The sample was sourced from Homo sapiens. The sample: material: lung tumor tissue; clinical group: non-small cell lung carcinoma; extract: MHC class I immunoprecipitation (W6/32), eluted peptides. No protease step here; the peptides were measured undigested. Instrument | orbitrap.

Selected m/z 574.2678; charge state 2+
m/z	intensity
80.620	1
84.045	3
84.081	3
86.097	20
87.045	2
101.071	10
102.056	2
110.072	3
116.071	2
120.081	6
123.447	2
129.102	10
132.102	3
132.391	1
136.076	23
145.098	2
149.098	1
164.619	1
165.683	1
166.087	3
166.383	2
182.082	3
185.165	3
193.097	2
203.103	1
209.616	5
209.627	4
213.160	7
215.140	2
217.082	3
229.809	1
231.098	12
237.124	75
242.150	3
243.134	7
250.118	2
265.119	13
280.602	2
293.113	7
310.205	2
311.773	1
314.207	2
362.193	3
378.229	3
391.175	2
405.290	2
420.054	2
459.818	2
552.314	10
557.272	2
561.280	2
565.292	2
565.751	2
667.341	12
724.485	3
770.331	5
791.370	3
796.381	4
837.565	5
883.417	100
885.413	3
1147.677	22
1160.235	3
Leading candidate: TYSEDTYRL [99%]
Intensity explained: 60%
Backbone bonds with an ion: 5 of 8
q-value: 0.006
From protein: Nuclear receptor subfamily 2 group C member 2 (NR2C2, P49116)
Order taken from the database: T1-Y2, T6-R8
Interpreted peaks: 883.417 y7, 237.124 a2, 136.076 Imm-Y, 86.097 Imm-L/I, 265.119 b2, 667.341 y5, 552.314 y4, 796.381 y6, 84.045 Imm-E-18, 217.082 int SE, 132.102 y1, 565.751 prec-17(2+), 102.056 Imm-E